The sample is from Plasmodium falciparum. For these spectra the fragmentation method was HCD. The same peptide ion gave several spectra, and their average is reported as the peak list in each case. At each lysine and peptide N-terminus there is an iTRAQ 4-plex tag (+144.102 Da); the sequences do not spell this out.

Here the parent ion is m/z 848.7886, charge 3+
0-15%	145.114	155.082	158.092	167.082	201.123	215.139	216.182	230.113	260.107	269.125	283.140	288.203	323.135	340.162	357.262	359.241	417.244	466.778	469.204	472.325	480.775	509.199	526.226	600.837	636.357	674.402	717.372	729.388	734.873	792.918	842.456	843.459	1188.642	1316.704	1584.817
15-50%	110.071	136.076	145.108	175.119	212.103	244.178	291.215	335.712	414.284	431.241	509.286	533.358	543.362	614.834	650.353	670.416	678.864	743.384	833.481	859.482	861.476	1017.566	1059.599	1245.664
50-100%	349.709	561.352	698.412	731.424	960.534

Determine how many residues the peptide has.
A total of 23 residues.

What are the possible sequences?
1. VIGFHYVGPNAGEVTQGMALALR: 99%

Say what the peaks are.
y1 175.119, y2 288.203, y3 359.241, y4 472.325, y5 543.362, y6 674.402, y7 731.424, y8 859.482, y10 1059.599, y11 1188.642, y12 1245.664, y13 1316.704, b1 244.178, b2 357.262, b3 414.284, b4 561.352, b5 698.412, b5^2 349.709, b6 861.476, b6^2 431.241, b7 960.534, b7^2 480.775, b8 1017.566, b8^2 509.286, b10^2 614.834, b11^2 650.353, b12^2 678.864, b13^2 743.384, b14 1584.817, b14^2 792.918, y1-NH3 158.092, b13-NH3^2 734.873, a1 216.182, a4 533.358, a5 670.416, a6 833.481, internal GP 155.082, internal VT 201.123, internal PN 212.103, internal TQ 230.113, internal GMA 260.107, internal GPN 269.125, internal PNA 283.140, internal GPNA 340.162, internal PNAGE 469.204, imm H 110.071, imm Y 136.076, intact tag 145.108

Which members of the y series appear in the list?
y1, y2, y3, y4, y5, y6, y7, y8, y10, y11, y12 and y13.

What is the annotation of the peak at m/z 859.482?
At m/z 859.482: y8, corresponding to the last 8 residues (QGMALALR), charge 1+.